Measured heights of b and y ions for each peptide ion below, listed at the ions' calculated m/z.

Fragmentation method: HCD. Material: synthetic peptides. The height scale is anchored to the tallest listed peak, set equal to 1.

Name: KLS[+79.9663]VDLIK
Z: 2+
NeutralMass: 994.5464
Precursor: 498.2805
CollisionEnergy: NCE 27
peak_mz: [147.113,242.186,260.197,373.281,409.185,488.308,587.376,623.280,736.364,754.375,849.448,867.459]
intensity: [1.00,0.29,0.23,0.33,0.03,0.12,0.20,0.28,0.35,0.27,0.32,0.14]
assignment: ["y1","b2","y2","y3","b3","y4","y5","b5","b6","y6","b7","y7"]

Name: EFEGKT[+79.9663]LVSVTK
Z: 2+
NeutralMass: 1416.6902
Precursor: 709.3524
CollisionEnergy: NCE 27
peak_mz: [147.113,248.160,277.118,347.229,406.161,434.261,463.182,506.776,533.329,571.297,591.277,644.831,646.413,827.427,984.444,1012.544,1141.586,1170.544]
intensity: [0.43,0.99,0.22,0.14,0.14,1.00,0.08,0.35,0.34,0.38,0.11,0.36,0.27,0.15,0.28,0.46,0.13,0.10]
assignment: ["y1","y2","b2","y3","b3","y4","b4","y9++","y5","y10++","b5","y11++","y6","y7","b8","y9","y10","b10"]

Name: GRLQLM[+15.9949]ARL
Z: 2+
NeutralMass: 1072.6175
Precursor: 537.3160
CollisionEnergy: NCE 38
peak_mz: [132.102,214.130,310.183,327.214,359.240,455.272,471.769,506.276,568.357,619.360,715.392,747.418,860.502]
intensity: [0.17,0.67,0.50,0.33,0.50,0.67,0.33,0.33,1.00,0.33,0.33,0.33,0.17]
assignment: ["y1","b2","y5++","b3","y3","b4","b8++","y4","b5","y5","b6","y6","y7"]

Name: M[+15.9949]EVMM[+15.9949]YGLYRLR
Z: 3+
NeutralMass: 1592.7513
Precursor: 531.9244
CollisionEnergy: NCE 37
peak_mz: [175.119,277.085,288.203,304.187,376.154,389.240,470.772,544.289,609.810,659.344,777.473]
intensity: [0.95,0.41,0.22,0.11,0.24,0.32,1.00,0.59,0.68,0.27,0.16]
assignment: ["y1","b2","y2","y4++","b3","y6++","y7++","y8++","y9++","y10++","y6"]

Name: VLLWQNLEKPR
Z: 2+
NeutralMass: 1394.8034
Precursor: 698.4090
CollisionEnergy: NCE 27
peak_mz: [175.119,213.160,272.172,326.244,400.267,442.751,512.323,529.309,535.791,592.333,640.382,642.393,648.875,754.425,756.436,884.495,996.551,1070.574,1124.646,1183.658,1296.742]
intensity: [0.74,0.67,0.42,0.61,0.24,0.05,0.09,0.15,0.59,1.00,0.06,0.20,0.31,0.03,0.46,1.00,0.06,0.78,0.01,0.59,0.02]
assignment: ["y1","b2","y2","b3","y3","y7++","b4","y4","y8++","y9++","b5","y5","y10++","b6","y6","y7","b8","y8","b9","y9","y10"]

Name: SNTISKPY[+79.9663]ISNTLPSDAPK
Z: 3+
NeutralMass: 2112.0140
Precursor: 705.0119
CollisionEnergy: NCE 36
peak_mz: [147.113,202.082,244.166,303.130,307.661,315.203,416.214,430.230,486.215,503.246,517.262,614.314,631.341,693.819,727.398,728.394,741.847,805.895,828.446,942.489,971.423,1029.521,1084.507,1171.539,1285.582]
intensity: [0.06,0.27,0.40,0.19,0.11,0.15,0.04,0.05,0.04,0.02,0.08,1.00,0.02,0.01,0.15,0.03,0.10,0.01,0.08,0.05,0.07,0.04,0.08,0.02,0.02]
assignment: ["y1","b2","y2","b3","y6++","y3","b4","y4","b8++","b5","y5","y6","b6","b12++","y7","b7","y13++","y14++","y8","y9","b8","y10","b9","b10","b11"]

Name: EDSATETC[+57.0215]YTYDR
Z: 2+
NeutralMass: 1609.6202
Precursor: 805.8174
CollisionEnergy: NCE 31
peak_mz: [175.119,245.077,290.146,332.109,403.146,453.209,489.703,504.194,554.257,604.748,717.320,877.351,978.399,1107.441,1208.489,1279.526,1366.558,1481.585]
intensity: [0.26,0.19,0.13,0.16,0.08,0.21,0.02,0.05,0.29,0.03,0.36,0.52,1.00,0.67,0.81,0.19,0.12,0.02]
assignment: ["y1","b2","y2","b3","b4","y3","y7++","b5","y4","y9++","y5","y6","y7","y8","y9","y10","y11","y12"]